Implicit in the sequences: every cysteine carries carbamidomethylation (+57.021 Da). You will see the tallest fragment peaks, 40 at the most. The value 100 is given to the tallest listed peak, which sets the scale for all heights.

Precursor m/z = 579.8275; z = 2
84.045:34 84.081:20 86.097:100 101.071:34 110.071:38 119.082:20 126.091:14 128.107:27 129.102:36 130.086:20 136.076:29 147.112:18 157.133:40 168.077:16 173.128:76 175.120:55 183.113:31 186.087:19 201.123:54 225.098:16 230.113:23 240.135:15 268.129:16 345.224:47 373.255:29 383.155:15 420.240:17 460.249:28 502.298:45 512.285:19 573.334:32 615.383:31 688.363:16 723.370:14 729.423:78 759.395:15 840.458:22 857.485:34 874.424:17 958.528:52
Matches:
1. VTTQNLEVVR (confidence 99%)
Elemental formula: C49H87N15O17; Precursor error: +0.0 ppm; Matched intensity: 57%; Neutral mass: 1157.640 Da; Residues the ladder does not order: V1-T2
Ion assignments:
84.045 34 E-H2O immonium
84.081 20 ?
86.097 100 L/I immonium
101.071 34 Q immonium
110.071 38 ?
119.082 20 ?
126.091 14 ?
128.107 27 ?
129.102 36 ?
130.086 20 ?
136.076 29 ?
147.112 18 ?
157.133 40 ?
168.077 16 ?
173.128 76 a(2)
175.120 55 y(1)
183.113 31 b(2)-H2O
186.087 19 ?
201.123 54 b(2)
225.098 16 ?
230.113 23 internal-TQ
240.135 15 ?
268.129 16 ?
345.224 47 ?
373.255 29 y(3)
383.155 15 ?
420.240 17 y(7)-H2O^2
460.249 28 ?
502.298 45 y(4)
512.285 19 ?
573.334 32 ?
615.383 31 y(5)
688.363 16 ?
723.370 14 ?
729.423 78 y(6)
759.395 15 ?
840.458 22 y(7)-NH3
857.485 34 y(7)
874.424 17 ?
958.528 52 y(8)

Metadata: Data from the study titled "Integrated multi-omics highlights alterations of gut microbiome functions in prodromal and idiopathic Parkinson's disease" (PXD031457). Proteins were digested with trypsin. Data acquired on Q Exactive HF.